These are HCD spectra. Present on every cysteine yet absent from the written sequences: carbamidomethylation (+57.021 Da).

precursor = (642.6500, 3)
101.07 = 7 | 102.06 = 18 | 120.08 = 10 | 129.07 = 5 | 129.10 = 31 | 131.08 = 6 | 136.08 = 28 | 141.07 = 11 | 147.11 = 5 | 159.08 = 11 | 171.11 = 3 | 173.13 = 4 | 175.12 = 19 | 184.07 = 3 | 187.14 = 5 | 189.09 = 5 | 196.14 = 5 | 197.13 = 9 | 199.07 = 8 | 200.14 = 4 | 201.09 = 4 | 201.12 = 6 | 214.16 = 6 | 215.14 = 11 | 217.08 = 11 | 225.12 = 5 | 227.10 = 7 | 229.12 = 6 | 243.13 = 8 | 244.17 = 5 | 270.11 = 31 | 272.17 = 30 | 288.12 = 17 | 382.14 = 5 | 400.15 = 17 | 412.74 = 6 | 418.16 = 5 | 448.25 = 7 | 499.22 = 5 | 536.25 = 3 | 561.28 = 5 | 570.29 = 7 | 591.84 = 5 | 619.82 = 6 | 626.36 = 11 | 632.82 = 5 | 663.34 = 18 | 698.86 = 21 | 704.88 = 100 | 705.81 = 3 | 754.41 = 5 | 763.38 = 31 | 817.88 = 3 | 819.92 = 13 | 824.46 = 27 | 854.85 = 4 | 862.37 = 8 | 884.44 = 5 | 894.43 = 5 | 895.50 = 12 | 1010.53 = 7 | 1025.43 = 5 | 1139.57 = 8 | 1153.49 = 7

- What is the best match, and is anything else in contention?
  ASEIEASVEDAPTPEKPR, 90%

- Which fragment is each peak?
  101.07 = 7 [n/a] | 102.06 = 18 [imm(E)] | 120.08 = 10 [n/a] | 129.07 = 5 [n/a] | 129.10 = 31 [n/a] | 131.08 = 6 [a2] | 136.08 = 28 [n/a] | 141.07 = 11 [b2-H2O] | 147.11 = 5 [n/a] | 159.08 = 11 [b2] | 171.11 = 3 [n/a] | 173.13 = 4 [n/a] | 175.12 = 19 [y1] | 184.07 = 3 [n/a] | 187.14 = 5 [n/a] | 189.09 = 5 [SE-CO internal] | 196.14 = 5 [n/a] | 197.13 = 9 [n/a] | 199.07 = 8 [SE-H2O internal] | 200.14 = 4 [n/a] | 201.09 = 4 [EA internal] | 201.12 = 6 [VE-CO internal] | 214.16 = 6 [n/a] | 215.14 = 11 [EI-CO internal] | 217.08 = 11 [SE internal] | 225.12 = 5 [EI-H2O internal] | 227.10 = 7 [PE internal] | 229.12 = 6 [VE internal] | 243.13 = 8 [EI internal] | 244.17 = 5 [n/a] | 270.11 = 31 [b3-H2O] | 272.17 = 30 [y2] | 288.12 = 17 [b3] | 382.14 = 5 [n/a] | 400.15 = 17 [n/a] | 412.74 = 6 [y7^2+] | 418.16 = 5 [n/a] | 448.25 = 7 [y8^2+] | 499.22 = 5 [n/a] | 536.25 = 3 [n/a] | 561.28 = 5 [y10-H2O^2+] | 570.29 = 7 [y10^2+] | 591.84 = 5 [n/a] | 619.82 = 6 [y11^2+] | 626.36 = 11 [y5] | 632.82 = 5 [n/a] | 663.34 = 18 [y12^2+] | 698.86 = 21 [y13^2+] | 704.88 = 100 [n/a] | 705.81 = 3 [n/a] | 754.41 = 5 [n/a] | 763.38 = 31 [y14^2+] | 817.88 = 3 [n/a] | 819.92 = 13 [y15^2+] | 824.46 = 27 [y7] | 854.85 = 4 [n/a] | 862.37 = 8 [n/a] | 884.44 = 5 [y16^2+] | 894.43 = 5 [n/a] | 895.50 = 12 [y8] | 1010.53 = 7 [y9] | 1025.43 = 5 [n/a] | 1139.57 = 8 [y10] | 1153.49 = 7 [n/a]

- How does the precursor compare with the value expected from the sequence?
  The m/z should be 642.6532 in theory, so the error is -5.0 ppm.

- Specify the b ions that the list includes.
  b2 and b3.

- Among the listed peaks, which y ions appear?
  y1, y2, y5, y7, y8, y9, y10, y11, y12, y13, y14, y15 and y16.

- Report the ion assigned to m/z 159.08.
  That peak, m/z 159.08, is b2: the first 2 residues (AS), charge 1+.